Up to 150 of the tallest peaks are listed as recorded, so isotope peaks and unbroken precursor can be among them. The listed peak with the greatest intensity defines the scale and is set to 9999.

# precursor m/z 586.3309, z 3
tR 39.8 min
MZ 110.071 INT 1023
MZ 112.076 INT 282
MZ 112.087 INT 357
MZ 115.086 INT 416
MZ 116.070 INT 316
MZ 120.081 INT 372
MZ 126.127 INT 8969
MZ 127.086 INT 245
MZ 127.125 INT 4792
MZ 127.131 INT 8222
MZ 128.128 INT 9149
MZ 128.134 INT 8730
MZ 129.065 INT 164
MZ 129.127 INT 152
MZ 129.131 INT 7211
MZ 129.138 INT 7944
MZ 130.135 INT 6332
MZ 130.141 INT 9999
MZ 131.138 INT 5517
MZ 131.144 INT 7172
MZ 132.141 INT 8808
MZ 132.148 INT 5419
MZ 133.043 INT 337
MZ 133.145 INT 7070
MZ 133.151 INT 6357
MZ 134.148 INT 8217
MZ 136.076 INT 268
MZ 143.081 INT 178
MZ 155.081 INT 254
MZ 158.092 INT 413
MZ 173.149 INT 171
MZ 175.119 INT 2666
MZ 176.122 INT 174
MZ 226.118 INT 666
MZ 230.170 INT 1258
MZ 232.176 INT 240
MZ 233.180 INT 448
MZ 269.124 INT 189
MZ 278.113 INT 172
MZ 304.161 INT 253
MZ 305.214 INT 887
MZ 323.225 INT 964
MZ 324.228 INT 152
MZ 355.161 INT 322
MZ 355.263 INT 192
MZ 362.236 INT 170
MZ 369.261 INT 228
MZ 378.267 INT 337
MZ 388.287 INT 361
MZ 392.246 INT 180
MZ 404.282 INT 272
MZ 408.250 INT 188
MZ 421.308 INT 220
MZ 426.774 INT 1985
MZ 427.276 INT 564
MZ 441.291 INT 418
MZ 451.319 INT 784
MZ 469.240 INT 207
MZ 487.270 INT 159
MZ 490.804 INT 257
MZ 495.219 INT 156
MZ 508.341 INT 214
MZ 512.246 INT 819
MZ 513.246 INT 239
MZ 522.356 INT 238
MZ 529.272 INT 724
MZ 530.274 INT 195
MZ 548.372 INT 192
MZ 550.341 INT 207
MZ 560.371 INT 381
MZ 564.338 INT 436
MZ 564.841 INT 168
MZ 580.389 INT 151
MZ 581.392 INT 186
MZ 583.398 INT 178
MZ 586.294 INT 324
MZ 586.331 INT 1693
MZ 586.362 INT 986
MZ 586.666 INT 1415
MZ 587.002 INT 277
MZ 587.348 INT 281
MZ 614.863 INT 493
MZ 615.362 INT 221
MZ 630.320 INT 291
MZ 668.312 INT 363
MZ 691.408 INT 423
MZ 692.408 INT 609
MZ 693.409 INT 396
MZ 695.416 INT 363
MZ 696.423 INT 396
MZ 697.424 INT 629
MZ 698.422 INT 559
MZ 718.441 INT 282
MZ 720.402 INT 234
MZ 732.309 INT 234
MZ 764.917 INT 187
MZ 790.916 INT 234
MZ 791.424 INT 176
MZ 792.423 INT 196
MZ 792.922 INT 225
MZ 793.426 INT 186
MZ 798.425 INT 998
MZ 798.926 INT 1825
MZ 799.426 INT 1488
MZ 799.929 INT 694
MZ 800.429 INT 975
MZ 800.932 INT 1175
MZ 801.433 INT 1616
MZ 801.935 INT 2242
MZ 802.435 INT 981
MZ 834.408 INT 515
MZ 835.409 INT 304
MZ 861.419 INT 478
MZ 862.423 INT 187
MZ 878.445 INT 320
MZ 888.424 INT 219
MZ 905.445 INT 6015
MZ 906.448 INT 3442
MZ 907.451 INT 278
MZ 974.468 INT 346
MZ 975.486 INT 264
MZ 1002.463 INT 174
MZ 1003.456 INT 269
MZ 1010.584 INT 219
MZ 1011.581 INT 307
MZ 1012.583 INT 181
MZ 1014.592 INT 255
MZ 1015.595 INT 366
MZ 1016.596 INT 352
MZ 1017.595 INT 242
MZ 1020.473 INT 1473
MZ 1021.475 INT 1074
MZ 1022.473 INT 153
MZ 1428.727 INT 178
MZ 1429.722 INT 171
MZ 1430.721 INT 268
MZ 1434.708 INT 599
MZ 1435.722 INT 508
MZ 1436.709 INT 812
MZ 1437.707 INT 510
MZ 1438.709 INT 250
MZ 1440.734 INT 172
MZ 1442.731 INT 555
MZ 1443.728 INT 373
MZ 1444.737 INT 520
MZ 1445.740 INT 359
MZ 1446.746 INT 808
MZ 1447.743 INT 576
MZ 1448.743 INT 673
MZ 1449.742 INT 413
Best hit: (+304.21)-K(+304.21)N(+0.98)AGFTPQER
Estimated confidence: almost certain, 99%
Other candidates: none
Mods: a TMTpro tag on the N-terminus, a TMTpro tag on K1 and deamidation on N2
Calculated monoisotopic mass: 1755.9765 Da
Error: -3.2 ppm
Protein match: DNA repair nuclease/redox regulator APEX1 (APEX1, P27695)
Location: 228-237
Precursor neutral mass: 1755.971 Da
Peak assignments: {"175.119": "y1", "304.161": "y2", "529.272": "y4", "630.320": "y5", "834.408": "y7", "905.445": "y8", "1020.473": "y9", "369.261": "b1^2+", "426.774": "b2^2+", "490.804": "b4^2+", "564.338": "b5^2+", "614.863": "b6^2+", "158.092": "y1-NH3", "512.246": "y4-NH3", "888.424": "y8-NH3", "1002.463": "y9-H2O", "586.331": "parent^3+", "355.161": "internal-PQE", "112.087": "imm R-NH3", "120.081": "imm F", "305.214": "intact tag", "126.127": "tag reporter", "127.125": "tag reporter", "127.131": "tag reporter", "128.128": "tag reporter", "128.134": "tag reporter", "129.127": "tag reporter", "129.131": "tag reporter", "129.138": "tag reporter", "130.135": "tag reporter", "130.141": "tag reporter", "131.138": "tag reporter", "131.144": "tag reporter", "132.141": "tag reporter", "132.148": "tag reporter", "133.145": "tag reporter", "133.151": "tag reporter", "134.148": "tag reporter", "176.122": "y1 M+1", "427.276": "b2^2+ M+1", "513.246": "y4-NH3 M+1", "530.274": "y4 M+1", "564.841": "b5^2+ M+1", "586.666": "parent^3+ M+1", "587.002": "parent^3+ M+2", "615.362": "b6^2+ M+1", "835.409": "y7 M+1", "906.448": "y8 M+1", "907.451": "y8 M+2", "1021.475": "y9 M+1", "1022.473": "y9 M+2"}

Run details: The sample comes from Homo sapiens. The enzyme used for digestion was trypsin. Instrument and fragmentation method: Orbitrap Exploris 480, HCD.